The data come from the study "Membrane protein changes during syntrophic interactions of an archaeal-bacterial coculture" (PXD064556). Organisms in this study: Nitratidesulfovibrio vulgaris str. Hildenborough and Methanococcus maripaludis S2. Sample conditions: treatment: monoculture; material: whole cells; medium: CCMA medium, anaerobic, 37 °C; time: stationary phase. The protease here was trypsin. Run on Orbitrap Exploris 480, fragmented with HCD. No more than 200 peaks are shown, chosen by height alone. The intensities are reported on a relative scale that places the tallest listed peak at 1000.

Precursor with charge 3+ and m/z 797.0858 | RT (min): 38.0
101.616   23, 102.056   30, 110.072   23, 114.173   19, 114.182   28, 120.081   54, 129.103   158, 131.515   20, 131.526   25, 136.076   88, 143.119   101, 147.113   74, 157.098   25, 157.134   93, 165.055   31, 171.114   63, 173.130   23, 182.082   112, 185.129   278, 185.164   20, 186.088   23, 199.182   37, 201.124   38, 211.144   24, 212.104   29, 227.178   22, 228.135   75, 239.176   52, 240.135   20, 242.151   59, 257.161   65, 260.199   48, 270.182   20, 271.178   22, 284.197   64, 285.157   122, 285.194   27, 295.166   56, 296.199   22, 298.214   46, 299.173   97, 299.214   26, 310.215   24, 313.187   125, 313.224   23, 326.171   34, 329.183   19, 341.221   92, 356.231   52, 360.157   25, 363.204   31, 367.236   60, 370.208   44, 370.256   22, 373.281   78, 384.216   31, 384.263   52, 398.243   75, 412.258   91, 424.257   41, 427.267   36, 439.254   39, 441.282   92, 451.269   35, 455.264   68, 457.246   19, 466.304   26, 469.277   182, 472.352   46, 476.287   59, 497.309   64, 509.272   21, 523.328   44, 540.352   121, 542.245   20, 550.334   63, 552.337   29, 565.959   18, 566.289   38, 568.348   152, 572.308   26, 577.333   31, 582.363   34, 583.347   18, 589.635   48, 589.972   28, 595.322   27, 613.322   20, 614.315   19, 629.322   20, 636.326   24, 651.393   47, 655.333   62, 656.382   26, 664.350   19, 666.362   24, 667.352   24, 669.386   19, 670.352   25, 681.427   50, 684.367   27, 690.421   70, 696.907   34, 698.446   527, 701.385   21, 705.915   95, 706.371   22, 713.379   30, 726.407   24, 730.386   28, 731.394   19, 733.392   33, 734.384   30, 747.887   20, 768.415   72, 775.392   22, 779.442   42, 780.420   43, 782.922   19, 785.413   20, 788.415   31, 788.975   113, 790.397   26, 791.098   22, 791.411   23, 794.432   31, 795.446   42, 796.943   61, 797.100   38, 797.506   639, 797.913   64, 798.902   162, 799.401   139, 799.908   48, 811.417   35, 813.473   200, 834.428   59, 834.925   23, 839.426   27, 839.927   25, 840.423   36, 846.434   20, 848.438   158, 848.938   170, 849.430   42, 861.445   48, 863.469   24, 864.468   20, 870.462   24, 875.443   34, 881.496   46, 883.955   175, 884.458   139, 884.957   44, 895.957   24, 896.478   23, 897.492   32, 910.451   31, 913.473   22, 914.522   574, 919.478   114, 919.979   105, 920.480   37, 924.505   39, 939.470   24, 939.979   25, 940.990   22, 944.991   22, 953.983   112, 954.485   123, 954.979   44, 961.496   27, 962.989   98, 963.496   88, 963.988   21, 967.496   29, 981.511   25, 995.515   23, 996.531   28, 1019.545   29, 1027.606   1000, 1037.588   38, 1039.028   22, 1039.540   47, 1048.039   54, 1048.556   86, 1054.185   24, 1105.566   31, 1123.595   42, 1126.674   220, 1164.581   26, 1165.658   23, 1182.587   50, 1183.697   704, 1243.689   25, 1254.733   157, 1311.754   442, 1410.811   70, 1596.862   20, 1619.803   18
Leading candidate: KAYITLKDEYNAGEVAASLGIY
ID confidence: 0.90
PTMs: none; Monoisotopic mass: 2388.2213 Da; Intensity explained: 18%; Cleavages seen: 13 of 21; Source protein: Large ribosomal subunit protein uL23 (rpl23, Q6LX09); Residues: 65-86
Annotation: b16²⁺ at 883.955 | b15²⁺ isotope at 848.938 | b14²⁺ at 798.902 | b15²⁺ at 848.438 | b16²⁺ isotope at 884.458 | b14²⁺ isotope at 799.401 | b18-H2O²⁺ isotope at 954.485 | b17²⁺ at 919.478 | b18-H2O²⁺ at 953.983 | y1 at 182.082 | b17²⁺ isotope at 919.979 | b18²⁺ at 962.989 | imm Y at 136.076 | b18²⁺ isotope at 963.496 | b6 at 690.421 | b4 at 476.287 | y2 at 295.166 | b20²⁺ at 1048.039 | b14²⁺ 2nd isotope at 799.908 | b16²⁺ 2nd isotope at 884.957 | b18-H2O²⁺ 2nd isotope at 954.979 | b17²⁺ 2nd isotope at 920.480 | b15-H2O²⁺ 2nd isotope at 840.423 | b16-NH3²⁺ at 875.443 | b5 at 577.333 | b3 at 363.204 | imm E at 102.056 | b13²⁺ at 734.384 | b15-H2O²⁺ at 839.426 | y10-H2O at 961.496 | b15-H2O²⁺ isotope at 839.927 | b11²⁺ at 670.352 | parent-NH3³⁺ at 791.411 | b20-H2O²⁺ at 1039.028
Probable second peptide in the scan: LAVGAGVLTDPEVLIK/2 at m/z 797.98, with y1 at 147.113 | b2 at 185.129 | y2 at 260.199 | b3 at 284.197 | b4 at 341.221 | y3 at 373.281 | b5 at 412.258 | b6 at 469.277 | y4 at 472.352 | b7 at 568.348 | b8 at 681.427 | y6 at 698.446 | y7 at 813.473 | y8 at 914.522 | y9 at 1027.606 | y10 at 1126.674 | y11 at 1183.697 | y12 at 1254.733 | y13 at 1311.754